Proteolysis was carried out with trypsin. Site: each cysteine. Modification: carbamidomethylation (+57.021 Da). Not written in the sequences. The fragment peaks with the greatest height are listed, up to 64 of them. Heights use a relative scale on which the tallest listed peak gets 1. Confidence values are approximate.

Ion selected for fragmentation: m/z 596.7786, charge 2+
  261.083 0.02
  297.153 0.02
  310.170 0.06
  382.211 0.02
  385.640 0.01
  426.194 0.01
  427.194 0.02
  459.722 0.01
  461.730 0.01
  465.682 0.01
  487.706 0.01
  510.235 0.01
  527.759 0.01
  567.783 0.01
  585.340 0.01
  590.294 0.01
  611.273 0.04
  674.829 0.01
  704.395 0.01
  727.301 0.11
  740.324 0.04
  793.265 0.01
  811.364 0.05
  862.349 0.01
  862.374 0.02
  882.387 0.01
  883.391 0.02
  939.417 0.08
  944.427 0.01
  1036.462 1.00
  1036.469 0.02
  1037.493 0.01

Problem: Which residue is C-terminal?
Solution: K = lysine.

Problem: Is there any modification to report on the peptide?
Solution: No reportable modification.

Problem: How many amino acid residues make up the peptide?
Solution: It has 11 residues.

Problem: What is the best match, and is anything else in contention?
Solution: GVPGAAEWDYK
How sure: 0.99
Competing matches: n/a

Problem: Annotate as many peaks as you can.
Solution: 310.170 y2; 611.273 y4; 740.324 y5; 811.364 y6; 882.387 y7; 939.417 y8; 1036.469 y9; 382.211 b5; 883.391 b9; 510.235 y9-NH3++; 297.153 PGAA internal; 426.194 PGAAE internal

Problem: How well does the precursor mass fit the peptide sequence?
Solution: Calculation gives m/z 596.7853, hence an error of -11.2 ppm.